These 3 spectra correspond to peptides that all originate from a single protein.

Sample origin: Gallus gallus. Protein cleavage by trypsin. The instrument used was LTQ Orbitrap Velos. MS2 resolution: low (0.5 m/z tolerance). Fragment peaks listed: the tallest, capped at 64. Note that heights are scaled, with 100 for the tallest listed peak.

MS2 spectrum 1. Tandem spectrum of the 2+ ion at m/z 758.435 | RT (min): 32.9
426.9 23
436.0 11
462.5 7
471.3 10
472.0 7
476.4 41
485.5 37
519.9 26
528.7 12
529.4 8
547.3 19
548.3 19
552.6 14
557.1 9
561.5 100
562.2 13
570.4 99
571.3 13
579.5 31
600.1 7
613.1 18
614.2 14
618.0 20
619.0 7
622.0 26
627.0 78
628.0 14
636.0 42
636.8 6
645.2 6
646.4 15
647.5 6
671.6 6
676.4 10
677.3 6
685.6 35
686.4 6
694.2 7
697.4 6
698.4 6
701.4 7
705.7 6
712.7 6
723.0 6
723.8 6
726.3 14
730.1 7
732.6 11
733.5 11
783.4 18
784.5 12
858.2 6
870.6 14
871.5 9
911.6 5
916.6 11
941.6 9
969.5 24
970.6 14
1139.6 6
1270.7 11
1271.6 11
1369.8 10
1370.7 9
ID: NLYRVHSVSTLVK
Confidence in the match: very high
Ion assignments:
426.9 23 ?
436.0 11 y8^2+ or b7^2+
462.5 7 ?
471.3 10 ?
472.0 7 ?
476.4 41 y9-18^2+ or b8-18^2+
485.5 37 y9^2+ or b8^2+
519.9 26 ?
528.7 12 ?
529.4 8 ?
547.3 19 y5 or b4
548.3 19 ?
552.6 14 ?
557.1 9 ?
561.5 100 ?
562.2 13 ?
570.4 99 ?
571.3 13 ?
579.5 31 b10^2+
600.1 7 ?
613.1 18 ?
614.2 14 ?
618.0 20 ?
619.0 7 ?
622.0 26 ?
627.0 78 ?
628.0 14 ?
636.0 42 b11^2+ or y11-18^2+
636.8 6 ?
645.2 6 ?
646.4 15 b5 or y6
647.5 6 ?
671.6 6 ?
676.4 10 ?
677.3 6 ?
685.6 35 b12^2+
686.4 6 ?
694.2 7 ?
697.4 6 ?
698.4 6 ?
701.4 7 y12^2+
705.7 6 ?
712.7 6 ?
723.0 6 ?
723.8 6 ?
726.3 14 ?
730.1 7 ?
732.6 11 ?
733.5 11 y7
783.4 18 b6
784.5 12 b6 isotope
858.2 6 ?
870.6 14 y8
871.5 9 y8 isotope
911.6 5 ?
916.6 11 ?
941.6 9 ?
969.5 24 b8 or y9
970.6 14 ?
1139.6 6 b10-18
1270.7 11 b11
1271.6 11 y11-17
1369.8 10 b12
1370.7 9 b12 isotope

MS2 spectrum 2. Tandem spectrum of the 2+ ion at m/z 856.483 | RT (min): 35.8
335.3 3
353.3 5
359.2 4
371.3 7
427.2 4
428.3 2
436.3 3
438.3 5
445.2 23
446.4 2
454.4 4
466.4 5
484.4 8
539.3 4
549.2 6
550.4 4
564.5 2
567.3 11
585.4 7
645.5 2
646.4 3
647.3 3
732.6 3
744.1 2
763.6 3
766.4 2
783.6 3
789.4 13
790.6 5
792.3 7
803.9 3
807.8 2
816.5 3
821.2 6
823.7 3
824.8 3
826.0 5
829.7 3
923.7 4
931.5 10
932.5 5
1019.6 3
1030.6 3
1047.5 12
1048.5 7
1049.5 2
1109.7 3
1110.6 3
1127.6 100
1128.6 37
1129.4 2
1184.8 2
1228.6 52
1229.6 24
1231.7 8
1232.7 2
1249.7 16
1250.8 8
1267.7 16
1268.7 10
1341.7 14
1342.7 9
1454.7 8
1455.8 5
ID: EKLITPVAAGSTVPSNK
Confidence in the match: very high
Ion assignments:
335.3 3 ?
353.3 5 b3-18
359.2 4 ?
371.3 7 b3
427.2 4 y4-18
428.3 2 ?
436.3 3 ?
438.3 5 ?
445.2 23 y4
446.4 2 y4 isotope
454.4 4 ?
466.4 5 ?
484.4 8 b4
539.3 4 ?
549.2 6 ?
550.4 4 ?
564.5 2 y12^2+
567.3 11 b5-18
585.4 7 b5
645.5 2 y6
646.4 3 ?
647.3 3 ?
732.6 3 ?
744.1 2 ?
763.6 3 b7-18
766.4 2 ?
783.6 3 ?
789.4 13 y8
790.6 5 y8 isotope
792.3 7 ?
803.9 3 ?
807.8 2 ?
816.5 3 ?
821.2 6 ?
823.7 3 ?
824.8 3 ?
826.0 5 ?
829.7 3 ?
923.7 4 b9
931.5 10 y10
932.5 5 y10 isotope
1019.6 3 ?
1030.6 3 y11
1047.5 12 ?
1048.5 7 ?
1049.5 2 ?
1109.7 3 y12-18
1110.6 3 y12-17
1127.6 100 y12
1128.6 37 y12 isotope
1129.4 2 ?
1184.8 2 ?
1228.6 52 y13
1229.6 24 y13 isotope
1231.7 8 ?
1232.7 2 ?
1249.7 16 b13-18
1250.8 8 ?
1267.7 16 b13
1268.7 10 b13 isotope
1341.7 14 y14
1342.7 9 y14 isotope
1454.7 8 y15
1455.8 5 y15 isotope

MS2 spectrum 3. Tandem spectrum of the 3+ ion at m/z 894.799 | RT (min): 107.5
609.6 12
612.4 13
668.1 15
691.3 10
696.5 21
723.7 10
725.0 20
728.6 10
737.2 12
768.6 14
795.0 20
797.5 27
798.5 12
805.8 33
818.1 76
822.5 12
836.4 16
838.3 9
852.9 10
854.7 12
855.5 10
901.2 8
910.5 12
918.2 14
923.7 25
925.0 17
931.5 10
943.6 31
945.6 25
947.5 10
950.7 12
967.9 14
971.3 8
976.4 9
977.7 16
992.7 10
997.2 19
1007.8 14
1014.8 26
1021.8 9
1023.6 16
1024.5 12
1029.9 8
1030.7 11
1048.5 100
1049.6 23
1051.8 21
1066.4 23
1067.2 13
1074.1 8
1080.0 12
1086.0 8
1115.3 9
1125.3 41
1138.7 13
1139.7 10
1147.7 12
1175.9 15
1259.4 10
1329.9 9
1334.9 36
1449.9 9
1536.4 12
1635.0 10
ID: YSPNC[Carbamidomethyl]TILVVSNPVDILTYVTWK
Confidence in the match: very high
Ion assignments:
609.6 12 ?
612.4 13 ?
668.1 15 y11^2+
691.3 10 ?
696.5 21 y5
723.7 10 b13^2+
725.0 20 y12^2+
728.6 10 ?
737.2 12 ?
768.6 14 y13^2+
795.0 20 ?
797.5 27 y6
798.5 12 y6 isotope
805.8 33 ?
818.1 76 y14^2+
822.5 12 ?
836.4 16 b7
838.3 9 ?
852.9 10 ?
854.7 12 ?
855.5 10 ?
901.2 8 ?
910.5 12 y7
918.2 14 ?
923.7 25 ?
925.0 17 ?
931.5 10 b8-18
943.6 31 b17^2+
945.6 25 ?
947.5 10 ?
950.7 12 ?
967.9 14 ?
971.3 8 ?
976.4 9 ?
977.7 16 ?
992.7 10 ?
997.2 19 ?
1007.8 14 ?
1014.8 26 ?
1021.8 9 ?
1023.6 16 y8
1024.5 12 y8 isotope
1029.9 8 ?
1030.7 11 ?
1048.5 100 b9
1049.6 23 b9 isotope
1051.8 21 ?
1066.4 23 ?
1067.2 13 ?
1074.1 8 ?
1080.0 12 ?
1086.0 8 ?
1115.3 9 ?
1125.3 41 b20^2+
1138.7 13 y9
1139.7 10 y9 isotope
1147.7 12 b10
1175.9 15 b21^2+
1259.4 10 ?
1329.9 9 ?
1334.9 36 y11
1449.9 9 ?
1536.4 12 ?
1635.0 10 y14

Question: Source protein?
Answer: L-lactate dehydrogenase B chain (LDHB, P00337).

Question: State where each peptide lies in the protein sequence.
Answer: EKLITPVAAGSTVPSNK (6-22), YSPNCTILVVSNPVDILTYVTWK (127-149), NLYRVHSVSTLVK (266-278).

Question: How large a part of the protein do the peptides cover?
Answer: 53 out of 333 residues (16%).